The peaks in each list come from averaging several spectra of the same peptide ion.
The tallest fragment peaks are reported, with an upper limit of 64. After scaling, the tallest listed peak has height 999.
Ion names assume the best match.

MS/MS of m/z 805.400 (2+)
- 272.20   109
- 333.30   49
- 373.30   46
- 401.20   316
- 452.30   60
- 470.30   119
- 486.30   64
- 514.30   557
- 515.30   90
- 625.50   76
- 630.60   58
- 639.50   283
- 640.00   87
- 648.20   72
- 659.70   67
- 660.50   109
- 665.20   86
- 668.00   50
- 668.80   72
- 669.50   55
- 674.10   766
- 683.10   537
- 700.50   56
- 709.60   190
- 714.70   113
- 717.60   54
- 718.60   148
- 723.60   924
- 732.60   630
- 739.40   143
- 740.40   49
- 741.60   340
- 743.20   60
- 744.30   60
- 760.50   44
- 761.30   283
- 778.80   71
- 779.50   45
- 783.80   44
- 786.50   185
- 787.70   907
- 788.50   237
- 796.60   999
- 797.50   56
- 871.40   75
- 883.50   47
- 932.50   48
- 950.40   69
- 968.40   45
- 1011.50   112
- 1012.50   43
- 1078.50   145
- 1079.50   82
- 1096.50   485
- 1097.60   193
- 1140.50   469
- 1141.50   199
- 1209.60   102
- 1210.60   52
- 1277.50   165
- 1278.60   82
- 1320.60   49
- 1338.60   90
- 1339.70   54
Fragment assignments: 272.20 -> b2 | 333.30 -> y3 | 373.30 -> a3 | 401.20 -> b3 | 452.30 -> y4-H2O | 470.30 -> y4 | 486.30 -> a4 | 514.30 -> b4 | 515.30 -> b4 iso1 | 639.50 -> b11²⁺ | 683.10 -> b12²⁺ | 718.60 -> y13-H2O²⁺ | 732.60 -> b13²⁺ | 739.40 -> b6 | 740.40 -> b6 iso1 | 779.50 -> b7-NH3 | 796.60 -> precursor-H2O²⁺ | 871.40 -> y8 | 883.50 -> b8 | 1011.50 -> b9 | 1012.50 -> b9 iso1 | 1078.50 -> y10-H2O | 1096.50 -> y10 | 1097.60 -> y10 iso1 | 1140.50 -> b10 | 1141.50 -> b10 iso1 | 1209.60 -> y11 | 1210.60 -> y11 iso1 | 1277.50 -> b11 | 1278.60 -> b11 iso1 | 1320.60 -> y12-H2O | 1338.60 -> y12 | 1339.70 -> y12 iso1
Leading candidate: RDEIPQGSQEHSVK
Estimated confidence: high, 99%
Modifications: none | Theoretical neutral mass: 1608.7856 Da | Share of listed intensity explained: 55% | Cleavages seen: 10 of 13 | From protein: Prosaposin receptor GPR37 (Gpr37, Q9QYC6) | Position in protein: 155-168 | Stretches of unproven order: R1-D2, P5-Q6, G7-S8

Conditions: The material is from Rattus norvegicus. How were the ions fragmented? By CID. Fragment tolerance: 0.5 m/z.